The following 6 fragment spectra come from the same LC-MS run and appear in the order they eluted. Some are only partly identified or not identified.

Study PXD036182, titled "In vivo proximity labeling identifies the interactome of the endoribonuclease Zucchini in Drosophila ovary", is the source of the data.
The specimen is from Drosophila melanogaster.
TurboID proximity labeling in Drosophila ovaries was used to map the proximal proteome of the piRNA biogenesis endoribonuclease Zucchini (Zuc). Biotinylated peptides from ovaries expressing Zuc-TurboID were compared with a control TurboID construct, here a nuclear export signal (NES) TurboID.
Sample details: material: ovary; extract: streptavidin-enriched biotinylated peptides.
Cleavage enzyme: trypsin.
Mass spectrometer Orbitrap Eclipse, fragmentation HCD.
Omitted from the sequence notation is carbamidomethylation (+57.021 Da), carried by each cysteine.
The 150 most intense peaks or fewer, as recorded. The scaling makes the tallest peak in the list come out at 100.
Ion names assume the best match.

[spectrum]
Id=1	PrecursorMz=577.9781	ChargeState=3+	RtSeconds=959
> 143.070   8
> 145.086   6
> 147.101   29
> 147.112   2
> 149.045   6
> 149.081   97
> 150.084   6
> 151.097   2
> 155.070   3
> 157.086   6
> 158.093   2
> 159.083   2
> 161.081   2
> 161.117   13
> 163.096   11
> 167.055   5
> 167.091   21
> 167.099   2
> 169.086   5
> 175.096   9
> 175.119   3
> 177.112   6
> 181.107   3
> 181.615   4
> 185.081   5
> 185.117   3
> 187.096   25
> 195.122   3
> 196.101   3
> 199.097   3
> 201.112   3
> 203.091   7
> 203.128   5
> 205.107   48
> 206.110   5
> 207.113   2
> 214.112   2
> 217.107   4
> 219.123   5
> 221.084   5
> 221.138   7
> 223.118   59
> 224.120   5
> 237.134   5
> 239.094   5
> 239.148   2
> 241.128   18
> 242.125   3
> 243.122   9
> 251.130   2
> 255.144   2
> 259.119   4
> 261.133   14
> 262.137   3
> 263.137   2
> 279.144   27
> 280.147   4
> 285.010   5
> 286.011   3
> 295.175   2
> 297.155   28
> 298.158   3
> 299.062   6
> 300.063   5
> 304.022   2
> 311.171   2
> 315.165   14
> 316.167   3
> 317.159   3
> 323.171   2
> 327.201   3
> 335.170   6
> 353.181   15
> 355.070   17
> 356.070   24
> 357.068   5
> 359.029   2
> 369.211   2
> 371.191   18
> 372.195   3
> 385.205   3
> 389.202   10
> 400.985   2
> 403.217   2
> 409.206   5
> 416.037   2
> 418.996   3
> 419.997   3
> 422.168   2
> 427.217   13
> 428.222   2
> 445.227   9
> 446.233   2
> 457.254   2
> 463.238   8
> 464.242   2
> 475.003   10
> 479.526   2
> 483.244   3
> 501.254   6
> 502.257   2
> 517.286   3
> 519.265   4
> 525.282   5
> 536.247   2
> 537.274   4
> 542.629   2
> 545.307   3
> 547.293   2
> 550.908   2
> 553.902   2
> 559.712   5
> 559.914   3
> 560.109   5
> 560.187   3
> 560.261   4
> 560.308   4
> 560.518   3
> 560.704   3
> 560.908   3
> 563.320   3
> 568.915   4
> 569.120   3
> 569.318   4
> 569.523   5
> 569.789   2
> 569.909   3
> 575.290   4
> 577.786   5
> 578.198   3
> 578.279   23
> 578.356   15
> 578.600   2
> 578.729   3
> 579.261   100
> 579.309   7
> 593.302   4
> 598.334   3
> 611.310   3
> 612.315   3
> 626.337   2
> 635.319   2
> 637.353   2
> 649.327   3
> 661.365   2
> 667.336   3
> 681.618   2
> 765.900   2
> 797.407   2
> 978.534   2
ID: no peptide assigned
Neutral mass: 1730.912 Da

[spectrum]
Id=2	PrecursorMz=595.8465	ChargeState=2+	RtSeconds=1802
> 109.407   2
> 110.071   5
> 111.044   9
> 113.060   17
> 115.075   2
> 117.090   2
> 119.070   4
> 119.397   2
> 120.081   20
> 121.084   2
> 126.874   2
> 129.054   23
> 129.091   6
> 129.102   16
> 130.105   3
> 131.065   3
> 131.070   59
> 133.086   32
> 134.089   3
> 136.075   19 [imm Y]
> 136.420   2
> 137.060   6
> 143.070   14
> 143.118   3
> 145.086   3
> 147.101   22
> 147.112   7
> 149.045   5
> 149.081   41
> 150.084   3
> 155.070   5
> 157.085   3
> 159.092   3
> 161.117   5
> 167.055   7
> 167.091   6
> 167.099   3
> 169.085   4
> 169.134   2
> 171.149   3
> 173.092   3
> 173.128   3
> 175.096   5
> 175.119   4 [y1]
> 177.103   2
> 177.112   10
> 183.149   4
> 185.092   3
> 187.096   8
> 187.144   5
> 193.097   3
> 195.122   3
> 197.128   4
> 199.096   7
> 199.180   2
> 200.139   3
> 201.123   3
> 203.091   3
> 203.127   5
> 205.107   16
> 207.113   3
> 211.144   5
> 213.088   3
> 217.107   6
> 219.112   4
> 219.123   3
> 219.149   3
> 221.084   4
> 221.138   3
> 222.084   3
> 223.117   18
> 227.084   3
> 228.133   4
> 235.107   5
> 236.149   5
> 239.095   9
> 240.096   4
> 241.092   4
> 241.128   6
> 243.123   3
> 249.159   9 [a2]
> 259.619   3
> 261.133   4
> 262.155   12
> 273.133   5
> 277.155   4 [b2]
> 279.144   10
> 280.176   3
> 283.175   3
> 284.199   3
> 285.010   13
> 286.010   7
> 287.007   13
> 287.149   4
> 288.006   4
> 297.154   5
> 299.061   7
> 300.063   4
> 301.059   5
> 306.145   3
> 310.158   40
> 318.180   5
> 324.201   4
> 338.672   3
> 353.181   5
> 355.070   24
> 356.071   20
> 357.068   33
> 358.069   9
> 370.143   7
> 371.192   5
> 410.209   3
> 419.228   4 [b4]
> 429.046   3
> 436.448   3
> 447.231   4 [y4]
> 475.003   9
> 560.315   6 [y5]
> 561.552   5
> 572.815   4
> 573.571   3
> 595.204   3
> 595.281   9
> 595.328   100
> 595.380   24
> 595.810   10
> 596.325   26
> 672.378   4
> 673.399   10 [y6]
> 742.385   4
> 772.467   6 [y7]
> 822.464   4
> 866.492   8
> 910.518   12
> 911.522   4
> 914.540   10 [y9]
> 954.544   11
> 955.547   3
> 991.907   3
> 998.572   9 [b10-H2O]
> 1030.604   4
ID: LYAAVIISQGR (70%)
Neutral mass: 1189.678 Da

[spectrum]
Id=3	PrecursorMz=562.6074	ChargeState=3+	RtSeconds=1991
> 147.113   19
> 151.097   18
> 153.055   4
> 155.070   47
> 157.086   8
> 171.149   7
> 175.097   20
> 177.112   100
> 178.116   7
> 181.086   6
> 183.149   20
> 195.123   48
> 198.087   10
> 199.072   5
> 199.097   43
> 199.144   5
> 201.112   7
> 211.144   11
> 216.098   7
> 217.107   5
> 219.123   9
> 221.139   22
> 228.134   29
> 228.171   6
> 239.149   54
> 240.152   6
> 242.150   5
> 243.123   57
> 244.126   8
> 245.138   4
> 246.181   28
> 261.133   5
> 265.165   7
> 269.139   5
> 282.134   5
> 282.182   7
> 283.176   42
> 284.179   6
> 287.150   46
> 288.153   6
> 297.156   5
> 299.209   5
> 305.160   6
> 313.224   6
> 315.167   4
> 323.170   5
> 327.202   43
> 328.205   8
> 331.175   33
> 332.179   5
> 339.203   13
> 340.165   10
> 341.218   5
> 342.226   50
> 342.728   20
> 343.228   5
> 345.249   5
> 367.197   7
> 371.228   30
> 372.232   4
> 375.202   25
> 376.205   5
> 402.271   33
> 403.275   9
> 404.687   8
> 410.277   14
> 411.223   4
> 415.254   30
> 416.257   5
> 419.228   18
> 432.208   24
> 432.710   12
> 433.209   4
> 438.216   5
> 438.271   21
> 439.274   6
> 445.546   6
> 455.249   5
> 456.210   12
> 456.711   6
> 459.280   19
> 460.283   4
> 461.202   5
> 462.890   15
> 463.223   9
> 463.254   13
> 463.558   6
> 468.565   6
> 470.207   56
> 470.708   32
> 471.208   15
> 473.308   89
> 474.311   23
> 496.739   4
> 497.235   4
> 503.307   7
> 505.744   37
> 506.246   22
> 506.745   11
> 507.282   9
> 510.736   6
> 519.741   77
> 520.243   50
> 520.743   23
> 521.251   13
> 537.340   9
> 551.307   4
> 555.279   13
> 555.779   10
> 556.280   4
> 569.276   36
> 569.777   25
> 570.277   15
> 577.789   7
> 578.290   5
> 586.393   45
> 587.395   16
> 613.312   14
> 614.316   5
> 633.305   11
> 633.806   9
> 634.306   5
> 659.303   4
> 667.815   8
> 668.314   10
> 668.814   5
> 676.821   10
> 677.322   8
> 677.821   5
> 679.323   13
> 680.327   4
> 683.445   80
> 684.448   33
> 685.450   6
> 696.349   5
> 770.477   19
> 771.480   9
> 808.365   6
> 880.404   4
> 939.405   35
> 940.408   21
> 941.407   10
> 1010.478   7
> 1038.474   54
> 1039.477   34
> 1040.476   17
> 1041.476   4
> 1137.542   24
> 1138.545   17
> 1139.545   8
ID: no reliable match
Neutral mass: 1684.800 Da

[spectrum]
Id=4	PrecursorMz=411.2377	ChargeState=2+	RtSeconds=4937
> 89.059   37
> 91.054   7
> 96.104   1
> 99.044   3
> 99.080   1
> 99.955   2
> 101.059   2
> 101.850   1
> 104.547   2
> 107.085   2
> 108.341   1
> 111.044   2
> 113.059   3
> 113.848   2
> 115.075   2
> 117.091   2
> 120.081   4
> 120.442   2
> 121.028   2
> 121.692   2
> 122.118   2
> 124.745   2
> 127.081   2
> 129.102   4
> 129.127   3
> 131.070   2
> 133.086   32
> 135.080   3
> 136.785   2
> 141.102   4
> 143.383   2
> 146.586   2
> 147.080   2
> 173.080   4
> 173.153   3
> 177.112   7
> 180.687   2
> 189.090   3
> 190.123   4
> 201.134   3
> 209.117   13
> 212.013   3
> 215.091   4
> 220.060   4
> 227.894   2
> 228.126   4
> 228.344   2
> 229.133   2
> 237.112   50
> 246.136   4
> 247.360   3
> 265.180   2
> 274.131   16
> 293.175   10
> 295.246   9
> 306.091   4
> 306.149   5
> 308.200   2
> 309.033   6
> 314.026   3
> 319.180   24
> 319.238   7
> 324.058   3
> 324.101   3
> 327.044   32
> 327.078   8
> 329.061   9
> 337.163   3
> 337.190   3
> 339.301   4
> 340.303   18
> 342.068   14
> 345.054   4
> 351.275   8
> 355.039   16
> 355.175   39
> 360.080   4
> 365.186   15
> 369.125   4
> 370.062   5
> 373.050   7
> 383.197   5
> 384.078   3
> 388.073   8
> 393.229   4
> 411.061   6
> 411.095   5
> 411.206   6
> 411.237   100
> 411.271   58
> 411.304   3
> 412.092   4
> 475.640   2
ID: unknown
Neutral mass: 820.461 Da

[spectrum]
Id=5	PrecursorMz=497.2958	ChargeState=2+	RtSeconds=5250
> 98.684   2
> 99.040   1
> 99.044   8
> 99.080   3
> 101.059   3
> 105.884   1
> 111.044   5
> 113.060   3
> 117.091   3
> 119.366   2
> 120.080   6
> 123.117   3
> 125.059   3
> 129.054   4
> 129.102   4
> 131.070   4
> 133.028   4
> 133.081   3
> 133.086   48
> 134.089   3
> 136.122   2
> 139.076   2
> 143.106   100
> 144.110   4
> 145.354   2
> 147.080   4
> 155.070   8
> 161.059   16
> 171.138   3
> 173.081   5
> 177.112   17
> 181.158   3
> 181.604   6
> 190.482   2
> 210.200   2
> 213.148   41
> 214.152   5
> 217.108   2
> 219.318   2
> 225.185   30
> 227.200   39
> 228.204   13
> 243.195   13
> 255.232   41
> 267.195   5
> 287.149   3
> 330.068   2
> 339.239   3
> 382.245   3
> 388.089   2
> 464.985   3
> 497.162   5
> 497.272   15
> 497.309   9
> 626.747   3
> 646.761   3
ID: no peptide assigned
Neutral mass: 992.577 Da

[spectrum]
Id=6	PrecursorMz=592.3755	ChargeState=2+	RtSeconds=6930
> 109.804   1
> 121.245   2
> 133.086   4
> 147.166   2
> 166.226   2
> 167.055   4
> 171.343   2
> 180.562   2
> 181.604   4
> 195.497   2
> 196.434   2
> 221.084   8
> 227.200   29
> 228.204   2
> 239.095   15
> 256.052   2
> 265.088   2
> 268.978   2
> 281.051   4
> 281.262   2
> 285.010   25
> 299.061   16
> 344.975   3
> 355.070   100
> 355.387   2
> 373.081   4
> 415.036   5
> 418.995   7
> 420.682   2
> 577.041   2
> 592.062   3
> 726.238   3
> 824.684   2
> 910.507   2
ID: no confident match
Neutral mass: 1182.736 Da